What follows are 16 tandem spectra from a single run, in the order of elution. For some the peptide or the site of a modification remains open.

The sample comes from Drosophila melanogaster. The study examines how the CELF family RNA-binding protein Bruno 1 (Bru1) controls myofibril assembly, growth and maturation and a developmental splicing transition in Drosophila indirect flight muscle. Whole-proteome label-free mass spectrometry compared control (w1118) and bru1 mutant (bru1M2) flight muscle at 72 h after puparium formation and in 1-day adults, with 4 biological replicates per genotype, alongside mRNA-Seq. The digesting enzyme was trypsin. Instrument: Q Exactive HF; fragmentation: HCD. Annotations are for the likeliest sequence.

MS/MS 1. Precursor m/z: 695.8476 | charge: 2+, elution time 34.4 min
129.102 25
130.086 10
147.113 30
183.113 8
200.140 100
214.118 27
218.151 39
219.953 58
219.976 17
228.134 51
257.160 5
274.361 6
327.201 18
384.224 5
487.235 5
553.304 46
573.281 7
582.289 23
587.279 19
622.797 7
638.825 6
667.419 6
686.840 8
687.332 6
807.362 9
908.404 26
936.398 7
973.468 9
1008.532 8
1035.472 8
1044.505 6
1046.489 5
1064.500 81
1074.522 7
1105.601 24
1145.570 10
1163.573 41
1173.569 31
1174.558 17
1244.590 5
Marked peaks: y1 +K at 147.113; y2 +A at 218.151; y7 at 807.362; y8 +T at 908.404; y10 +GV at 1064.500; y11 +V at 1163.573; y11^2+ at 582.289; y12^2+ +L at 638.825; b2 +NL at 228.134; b3 +V at 327.201; b4 +G at 384.224; b9 at 973.468; b9^2+ at 487.235; b10 +A at 1044.505; b11 +E at 1173.569; b11^2+ at 587.279; b12 +A at 1244.590; b12^2+ at 622.797; y1-H2O at 129.102; y1-NH3 at 130.086; y10-H2O at 1046.489; y11-H2O at 1145.570; y11-H2O^2+ at 573.281; a2 at 200.140; parent-H2O^2+ at 686.840; parent-NH3^2+ at 687.332
Interpretation: NLVGVTHTEAEAK plus a sodium ion in place of a proton (+21.982 Da), site not determined (prob. 90%)
Protein's organism: Drosophila melanogaster

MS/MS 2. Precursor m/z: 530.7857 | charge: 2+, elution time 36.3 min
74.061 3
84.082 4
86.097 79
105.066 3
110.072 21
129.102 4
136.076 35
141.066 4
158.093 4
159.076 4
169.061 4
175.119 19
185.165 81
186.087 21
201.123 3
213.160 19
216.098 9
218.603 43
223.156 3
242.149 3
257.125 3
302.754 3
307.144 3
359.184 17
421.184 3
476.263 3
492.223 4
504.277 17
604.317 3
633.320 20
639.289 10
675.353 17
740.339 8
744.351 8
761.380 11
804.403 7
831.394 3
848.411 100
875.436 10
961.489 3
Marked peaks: y1 +R at 175.119; y4 +SLE at 504.277; y5 +Q[Deamidated] at 633.320; y6 +Q at 761.380; y7 +S at 848.411; y8 +I at 961.489; b2 +VI at 213.160; y1-NH3 at 158.093; y6-NH3 at 744.351; a2 at 185.165; internal IS at 201.123; internal SQ at 216.098; imm(L/I) at 86.097
Interpretation: VISQQ[Deamidated]SLER (prob. 99%)
PTMs: deamidation on Q5
Calculated monoisotopic mass: 1059.5560 Da
Intensity explained: 60%

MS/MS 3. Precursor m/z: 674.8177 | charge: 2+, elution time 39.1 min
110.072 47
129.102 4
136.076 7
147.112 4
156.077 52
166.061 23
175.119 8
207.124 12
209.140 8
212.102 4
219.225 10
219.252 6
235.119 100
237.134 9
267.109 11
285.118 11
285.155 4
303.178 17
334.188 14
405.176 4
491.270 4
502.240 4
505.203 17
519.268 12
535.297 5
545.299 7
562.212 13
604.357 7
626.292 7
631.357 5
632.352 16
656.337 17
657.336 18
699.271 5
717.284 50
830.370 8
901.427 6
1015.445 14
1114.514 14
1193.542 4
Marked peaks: y1 +H at 156.077; y2 +E at 285.118; y4 +GY at 505.203; y6 +PD at 717.284; y7 +L at 830.370; y9 +NA at 1015.445; y10 +V at 1114.514; y11^2+ +H at 626.292; b2 +PH at 235.119; b3 +V at 334.188; b5 +NA at 519.268; b6 +L at 632.352; y2-H2O at 267.109; y6-H2O at 699.271; b5-NH3 at 502.240; a2 at 207.124; a5 at 491.270; a6 at 604.357; internal HV-CO at 209.140; internal HV at 237.134; internal VNA at 285.155; internal PDGYE at 562.212; imm(H) at 110.072; imm(Y) at 136.076
Interpretation: PHVNALPDGYEH (prob. 99%)
PTMs: none
Calculated monoisotopic mass: 1347.6208 Da
Intensity explained: 76%
Protein's organism: Drosophila melanogaster

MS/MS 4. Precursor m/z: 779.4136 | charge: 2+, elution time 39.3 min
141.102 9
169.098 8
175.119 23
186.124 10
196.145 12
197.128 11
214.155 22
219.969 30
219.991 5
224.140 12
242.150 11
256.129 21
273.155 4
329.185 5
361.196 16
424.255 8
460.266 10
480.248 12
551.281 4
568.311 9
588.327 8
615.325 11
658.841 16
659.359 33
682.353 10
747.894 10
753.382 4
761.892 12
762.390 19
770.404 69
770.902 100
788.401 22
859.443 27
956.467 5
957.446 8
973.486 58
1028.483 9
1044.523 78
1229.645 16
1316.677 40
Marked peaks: y1 +R at 175.119; y2 +W at 361.196; y3 +V at 460.266; y4 +Q at 588.327; y5 +A at 659.359; y6 +E at 788.401; y7 +A at 859.443; y8 +N at 973.486; y9 +A at 1044.523; y10 +K[Carbamidomethyl] at 1229.645; y10^2+ at 615.325; y11 +S at 1316.677; y11^2+ at 658.841; b2 +QL at 242.150; b3 +S at 329.185; y8-NH3 at 956.467; b2-H2O at 224.140; b5-NH3 at 568.311; b6-NH3 at 682.353; b7-NH3 at 753.382; a2 at 214.155; parent-NH3^2+ at 770.902; internal SK[Carbamidomethyl] at 273.155
Interpretation: QLSK[Carbamidomethyl]ANAEAQVWR (prob. 75%)

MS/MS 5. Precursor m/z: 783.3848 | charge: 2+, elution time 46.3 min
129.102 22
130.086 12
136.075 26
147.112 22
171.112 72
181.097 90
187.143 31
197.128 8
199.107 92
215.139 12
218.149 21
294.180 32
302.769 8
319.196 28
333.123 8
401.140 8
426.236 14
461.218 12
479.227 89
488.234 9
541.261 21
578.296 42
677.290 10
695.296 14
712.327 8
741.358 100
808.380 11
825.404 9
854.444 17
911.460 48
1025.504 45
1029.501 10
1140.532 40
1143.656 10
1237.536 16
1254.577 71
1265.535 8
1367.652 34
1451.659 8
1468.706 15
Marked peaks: y1 +K at 147.112; y2 +A at 218.149; y3 +T at 319.196; y4 +C[Carbamidomethyl] at 479.227; y5 +V at 578.296; y6 +Y at 741.358; y7 +I at 854.444; y8 +G at 911.460; y9 +N at 1025.504; y10 +D at 1140.532; y11 +N at 1254.577; y12 +I at 1367.652; y13 +T at 1468.706; b2 +PT at 199.107; b4 +IN at 426.236; b5 +D at 541.261; b7 +NG at 712.327; b8 +I at 825.404; y1-H2O at 129.102; y1-NH3 at 130.086; y4-H2O at 461.218; y11-NH3 at 1237.536; y13-NH3 at 1451.659; b2-H2O at 181.097; b3-H2O at 294.180; b7-NH3 at 695.296; b8-NH3 at 808.380; a2 at 171.112; internal TI-CO at 187.143; internal TI-H2O at 197.128; internal TI at 215.139; internal C[Carbamidomethyl]TA at 333.123; internal NDNG at 401.140; imm(Y) at 136.075
Interpretation: PTINDNGIYVC[Carbamidomethyl]TAK (prob. 99%)
PTMs: carbamidomethylation on C11
Calculated monoisotopic mass: 1564.7555 Da
Intensity explained: 95%
Protein's organism: Drosophila melanogaster

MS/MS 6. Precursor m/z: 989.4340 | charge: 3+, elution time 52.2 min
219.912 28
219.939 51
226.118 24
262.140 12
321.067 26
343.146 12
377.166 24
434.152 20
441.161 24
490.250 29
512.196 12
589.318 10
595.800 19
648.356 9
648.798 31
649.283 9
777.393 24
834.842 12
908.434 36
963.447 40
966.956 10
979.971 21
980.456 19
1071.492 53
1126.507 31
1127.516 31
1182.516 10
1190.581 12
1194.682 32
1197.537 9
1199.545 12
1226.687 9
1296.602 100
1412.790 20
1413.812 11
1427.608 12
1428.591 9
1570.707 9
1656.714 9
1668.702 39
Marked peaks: y5 at 648.356; y6 +E at 777.393; y7 +M at 908.434; y8 +Y at 1071.492; y9 +Q at 1199.545; y10 +P at 1296.602; y10^2+ at 648.798; b2 +C[Carbamidomethyl]C[Carbamidomethyl] at 321.067; b3 +I at 434.152; b15 at 1668.702; b15^2+ at 834.842; y9-NH3 at 1182.516; internal PQ at 226.118
Interpretation: C[Carbamidomethyl]C[Carbamidomethyl]IESGTHHVDVSGEPQYMETMQLR as its M+2 isotope (prob. 90%)
PTMs: carbamidomethylation on C1 and carbamidomethylation on C2
Calculated monoisotopic mass: 2963.2670 Da
Intensity explained: 43%
Protein's organism: Drosophila melanogaster

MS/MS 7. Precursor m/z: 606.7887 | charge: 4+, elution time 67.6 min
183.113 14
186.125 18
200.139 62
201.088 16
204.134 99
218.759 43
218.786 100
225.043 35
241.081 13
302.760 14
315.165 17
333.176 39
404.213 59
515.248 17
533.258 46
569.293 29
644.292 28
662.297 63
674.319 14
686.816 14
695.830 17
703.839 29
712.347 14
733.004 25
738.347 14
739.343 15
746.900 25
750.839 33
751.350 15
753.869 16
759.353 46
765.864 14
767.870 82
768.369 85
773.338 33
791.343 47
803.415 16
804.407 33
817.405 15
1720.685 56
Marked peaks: y2 +GK at 204.134; y3 +E at 333.176; y4 +A at 404.213; y5 +E at 533.258; y6 +E at 662.297; y7 +E at 791.343; y13^2+ at 765.864; b11^2+ at 703.839; b12^2+ +Q at 767.870; b13^2+ +V at 817.405; b16^3+ +EEE at 674.319; y2-H2O at 186.125; y3-H2O at 315.165; y5-H2O at 515.248; y6-H2O at 644.292; y7-H2O at 773.338; b12-NH3^2+ at 759.353; internal EA at 201.088; b12^2+ isotope at 768.369
Interpretation: [Carbamidomethyl]-NLEHDLDNLREQVEEEAEGK (prob. 55%) / NLEH[Carbamidomethyl]DLDNLREQVEEEAEGK (prob. 10%)
Positional isomers that this scan does not fully resolve.

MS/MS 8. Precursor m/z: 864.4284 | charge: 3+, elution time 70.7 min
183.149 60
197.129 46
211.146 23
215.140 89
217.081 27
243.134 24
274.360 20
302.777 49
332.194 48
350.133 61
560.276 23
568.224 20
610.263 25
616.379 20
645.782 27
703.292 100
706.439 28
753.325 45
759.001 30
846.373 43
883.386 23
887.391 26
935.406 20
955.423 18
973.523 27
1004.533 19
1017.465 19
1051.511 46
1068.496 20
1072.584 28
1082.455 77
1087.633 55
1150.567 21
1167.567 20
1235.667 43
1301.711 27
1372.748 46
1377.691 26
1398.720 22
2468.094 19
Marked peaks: y3 +GQK at 332.194; y10 at 1087.633; y12 +DV at 1301.711; y13 +A at 1372.748; b5 at 568.224; b11 at 1082.455; b12^2+ +H at 610.263; b13^2+ +A at 645.782; b14^2+ +D at 703.292; b20^2+ at 1017.465; b10-H2O at 935.406; b18-H2O^2+ at 887.391
Interpretation: AFD[Dehydrated]HDGAGSIEHADVSSILEILGQK (prob. 20%) / AFDHD[Dehydrated]GAGSIEHADVSSILEILGQK (prob. 20%)
Positional isomers that this scan does not fully resolve.

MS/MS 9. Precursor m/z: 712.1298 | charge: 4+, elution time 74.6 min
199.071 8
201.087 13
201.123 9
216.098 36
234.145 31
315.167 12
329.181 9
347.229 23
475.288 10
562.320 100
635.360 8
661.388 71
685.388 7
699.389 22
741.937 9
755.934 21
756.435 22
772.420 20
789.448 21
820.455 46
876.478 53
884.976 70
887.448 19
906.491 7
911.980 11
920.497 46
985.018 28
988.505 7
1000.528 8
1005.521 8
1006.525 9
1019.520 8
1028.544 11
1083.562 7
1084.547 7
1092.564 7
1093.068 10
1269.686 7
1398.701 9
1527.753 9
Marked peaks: y2 +SK at 234.145; y3 +L at 347.229; y4 +Q at 475.288; y5 +S at 562.320; y6 +V at 661.388; y7 +Q at 789.448; y8 +S at 876.478; y9 +E at 1005.521; b6 at 685.388; b7 +S at 772.420; b8 +D at 887.448; b9 +L at 1000.528; b11^2+ +LR at 635.360; b12^2+ +Q at 699.389; b13^2+ +L at 755.934; b14^2+ +E at 820.455; b15^2+ +E at 884.976; b16^2+ +A at 920.497; b17^2+ +E at 985.018; b19^2+ +SQ at 1092.564; b16-NH3^2+ at 911.980; b18-H2O^2+ at 1019.520; b19-H2O^2+ at 1083.562; internal EA at 201.087; internal LS at 201.123; internal SQ at 216.098; internal SQV at 315.167; internal SQL at 329.181; b13^2+ isotope at 756.435; y9 isotope at 1006.525; b19^2+ isotope at 1093.068
Interpretation: KLSIENSDLLRQLEEAESQVSQLSK as its M+1 isotope (prob. 99%)
PTMs: none
Calculated monoisotopic mass: 2843.4876 Da
Intensity explained: 91%

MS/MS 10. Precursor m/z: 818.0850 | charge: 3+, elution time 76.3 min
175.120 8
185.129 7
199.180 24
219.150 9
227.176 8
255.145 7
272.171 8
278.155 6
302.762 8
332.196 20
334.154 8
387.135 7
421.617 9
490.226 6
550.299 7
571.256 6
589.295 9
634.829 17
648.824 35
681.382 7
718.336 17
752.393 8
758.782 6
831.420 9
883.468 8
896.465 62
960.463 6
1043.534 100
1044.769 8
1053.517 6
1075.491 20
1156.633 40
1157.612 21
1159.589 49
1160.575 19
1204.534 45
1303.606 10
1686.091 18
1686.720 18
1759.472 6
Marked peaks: nothing assigned
Interpretation: unassigned

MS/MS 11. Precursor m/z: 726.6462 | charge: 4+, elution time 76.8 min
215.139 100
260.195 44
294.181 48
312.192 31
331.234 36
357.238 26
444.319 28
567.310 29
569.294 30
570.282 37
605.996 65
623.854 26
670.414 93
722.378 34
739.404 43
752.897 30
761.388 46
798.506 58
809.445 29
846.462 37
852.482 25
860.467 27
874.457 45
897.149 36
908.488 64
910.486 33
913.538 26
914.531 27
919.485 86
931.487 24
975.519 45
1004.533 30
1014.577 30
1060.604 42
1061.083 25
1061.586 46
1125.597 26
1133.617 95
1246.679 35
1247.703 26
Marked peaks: nothing assigned
Interpretation: unidentified

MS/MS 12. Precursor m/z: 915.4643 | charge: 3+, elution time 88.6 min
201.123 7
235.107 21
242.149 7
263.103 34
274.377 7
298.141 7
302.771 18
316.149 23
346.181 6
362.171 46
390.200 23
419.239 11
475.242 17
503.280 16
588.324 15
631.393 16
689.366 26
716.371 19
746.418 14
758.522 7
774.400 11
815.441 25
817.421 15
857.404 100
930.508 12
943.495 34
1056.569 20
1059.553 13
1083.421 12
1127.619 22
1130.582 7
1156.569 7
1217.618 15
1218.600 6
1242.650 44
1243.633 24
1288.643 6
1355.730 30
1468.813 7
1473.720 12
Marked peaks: y3 +NEK at 390.200; y4 +L at 503.280; y5 +W at 689.366; y6 +Q at 817.421; y7 +L at 930.508; y8 +E at 1059.553; y9 +A at 1130.582; y10 +S at 1217.618; y11 +A at 1288.643; y13 +GQ at 1473.720; b2 +LS at 201.123; b3 +D at 316.149; b10 at 1156.569; b3-H2O at 298.141
Interpretation: LSDLDSLQHFLGQASAELQWLNEK as its M+2 isotope (prob. 99%)
PTMs: none
Calculated monoisotopic mass: 2741.3661 Da
Intensity explained: 25%
Protein's organism: Drosophila melanogaster

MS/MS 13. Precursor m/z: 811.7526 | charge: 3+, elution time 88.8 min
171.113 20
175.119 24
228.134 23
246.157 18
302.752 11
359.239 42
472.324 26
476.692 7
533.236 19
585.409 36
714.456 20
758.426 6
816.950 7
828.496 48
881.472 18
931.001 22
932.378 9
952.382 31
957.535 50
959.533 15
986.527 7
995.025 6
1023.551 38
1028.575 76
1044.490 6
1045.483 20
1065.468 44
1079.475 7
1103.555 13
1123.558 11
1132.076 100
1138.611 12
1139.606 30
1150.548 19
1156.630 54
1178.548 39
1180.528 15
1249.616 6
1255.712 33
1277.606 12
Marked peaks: y1 +R at 175.119; y2 +A at 246.157; y3 +L at 359.239; y4 +I at 472.324; y5 +L at 585.409; y6 +E at 714.456; y7 +N at 828.496; y8 +E at 957.535; y9 +A at 1028.575; y10 +Q at 1156.630; y11 +V at 1255.712; y14^2+ +E[Cation:Na]LI at 816.950; y15^2+ +E at 881.472; y16^2+ +V at 931.001; y17^2+ +Q at 995.025; y18^2+ +G at 1023.551; y19^2+ +C[Carbamidomethyl] at 1103.555; y20^2+ +G at 1132.076; b2 +AV at 171.113; b3 +G at 228.134; b9 at 952.382; b10 +L at 1065.468; b11 +I at 1178.548; b12 +V at 1277.606; y10-H2O at 1138.611; y10-NH3 at 1139.606; y17-NH3^2+ at 986.527; y20-NH3^2+ at 1123.558; a11 at 1150.548; a12 at 1249.616
Interpretation: AVGC[Carbamidomethyl]GQVEELIVQAENELILAR with a sodium ion in place of a proton (+21.982 Da) (unlocalised) (prob. 90%)
Protein's organism: Drosophila melanogaster

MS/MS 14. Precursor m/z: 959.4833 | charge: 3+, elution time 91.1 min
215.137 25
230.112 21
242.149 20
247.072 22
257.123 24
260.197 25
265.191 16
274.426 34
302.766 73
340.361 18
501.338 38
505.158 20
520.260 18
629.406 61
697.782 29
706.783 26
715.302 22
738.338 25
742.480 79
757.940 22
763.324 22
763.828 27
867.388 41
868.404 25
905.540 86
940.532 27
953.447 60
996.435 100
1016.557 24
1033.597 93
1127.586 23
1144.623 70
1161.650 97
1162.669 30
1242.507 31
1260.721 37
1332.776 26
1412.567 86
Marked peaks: y2 +IK at 260.197; y4 +QL at 501.338; y5 +Q at 629.406; y6 +I at 742.480; y7 +Y at 905.540; y8 +Q at 1033.597; y9 +Q at 1161.650; y10 +V at 1260.721; b6 at 738.338; b7 +E at 867.388; b8 +E at 996.435; b10 +MD at 1242.507; y9-NH3 at 1144.623; b12-H2O at 1412.567; internal TL at 215.137; internal IQ at 242.149; internal MD at 247.072; internal QQ at 257.123; internal EEMD at 505.158
Interpretation: WPDEPLEEMDSTLAVQQYIQQLIK as its M+2 isotope (prob. 98%)
PTMs: none
Calculated monoisotopic mass: 2873.4157 Da
Intensity explained: 64%
Protein's organism: Drosophila melanogaster

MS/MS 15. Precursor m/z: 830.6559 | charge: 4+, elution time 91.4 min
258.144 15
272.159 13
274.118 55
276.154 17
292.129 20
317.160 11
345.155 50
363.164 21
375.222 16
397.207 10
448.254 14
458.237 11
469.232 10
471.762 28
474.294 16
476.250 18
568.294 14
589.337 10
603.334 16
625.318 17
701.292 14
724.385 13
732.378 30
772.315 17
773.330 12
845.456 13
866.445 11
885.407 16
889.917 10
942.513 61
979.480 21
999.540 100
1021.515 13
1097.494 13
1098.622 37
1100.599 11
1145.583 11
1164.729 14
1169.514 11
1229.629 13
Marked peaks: y2 +EK at 276.154; y3 +V at 375.222; y4 +V at 474.294; y5 +E at 603.334; y6 +E at 732.378; y7 +I at 845.456; y8 +P at 942.513; y8^2+ at 471.762; y9 +G at 999.540; y10 +V at 1098.622; y11 +M at 1229.629; b3 +GFS at 292.129; b4 +A at 363.164; b5 +I at 476.250; b6 +L at 589.337; y2-H2O at 258.144; b3-H2O at 274.118; b4-H2O at 345.155; b5-H2O at 458.237; a5 at 448.254; internal SAI at 272.159; internal PEVA at 397.207; internal PIEE at 469.232; internal PIEEV at 568.294
Interpretation: GFSAILAGDYDHLPEVAFYMVGPIEEVVEK with an aluminium ion in place of three protons (+23.958 Da) (unlocalised) (prob. 40%)

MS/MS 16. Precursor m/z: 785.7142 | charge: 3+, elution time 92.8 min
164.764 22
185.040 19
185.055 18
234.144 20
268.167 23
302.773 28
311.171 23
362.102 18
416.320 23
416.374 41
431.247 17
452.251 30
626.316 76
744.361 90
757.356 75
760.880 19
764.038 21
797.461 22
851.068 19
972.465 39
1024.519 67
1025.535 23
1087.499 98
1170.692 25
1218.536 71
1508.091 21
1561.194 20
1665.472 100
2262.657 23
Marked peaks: y2 +SK at 234.144; y4 +FA at 452.251; y6 +YE at 744.361; y8 +DI at 972.465; y9 +D at 1087.499; y10 +M at 1218.536; b4 at 311.171; b7 +SLD at 626.316; b8 +M at 757.356; b11 +PLG at 1024.519; internal PLG at 268.167; internal MDD at 362.102
Interpretation: PGGVSLDMPLGLMDDIYEFASK (prob. 90%)
PTMs: none
Calculated monoisotopic mass: 2354.1174 Da
Intensity explained: 58%
Protein's organism: Drosophila melanogaster